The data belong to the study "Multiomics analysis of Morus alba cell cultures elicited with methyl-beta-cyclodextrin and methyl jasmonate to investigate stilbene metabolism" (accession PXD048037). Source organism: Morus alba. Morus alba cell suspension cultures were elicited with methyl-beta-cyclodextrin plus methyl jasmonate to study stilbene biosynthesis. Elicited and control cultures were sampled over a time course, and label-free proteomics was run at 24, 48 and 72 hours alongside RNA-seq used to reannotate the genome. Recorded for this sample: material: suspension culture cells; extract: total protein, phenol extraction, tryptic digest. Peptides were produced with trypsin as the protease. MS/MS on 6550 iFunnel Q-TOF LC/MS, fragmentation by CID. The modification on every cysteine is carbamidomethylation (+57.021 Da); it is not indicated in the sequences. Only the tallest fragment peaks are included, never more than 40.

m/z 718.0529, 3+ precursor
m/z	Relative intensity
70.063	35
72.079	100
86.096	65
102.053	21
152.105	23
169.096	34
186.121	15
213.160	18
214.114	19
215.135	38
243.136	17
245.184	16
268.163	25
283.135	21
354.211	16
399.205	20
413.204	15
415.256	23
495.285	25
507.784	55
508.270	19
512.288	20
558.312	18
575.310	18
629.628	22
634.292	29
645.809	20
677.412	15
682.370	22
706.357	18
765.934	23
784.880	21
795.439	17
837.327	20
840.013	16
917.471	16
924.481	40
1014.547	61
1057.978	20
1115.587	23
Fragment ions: y6 (634.292), y10 (1014.547), y10++ (507.784), y11 (1115.587), b2 (243.136), b9 (924.481), a1 (102.053), a2 (215.135), PA internal (169.096), LV internal (213.160), imm(P) (70.063), imm(V) (72.079), imm(L/I) (86.096)
Likeliest peptide: ELVNSPANVLTPAVLAEEASK (90%)
Mods: none; Mass error: -2.5 ppm; Share of listed intensity explained: 50%; Bond coverage: 5 of 20; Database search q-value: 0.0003; From protein: Leucine aminopeptidase 3 (L484_002874, W9RX96); Residues: 267-287; Order not shown by the fragments: E1-L2, V3-V9, P12-L15, A16-K21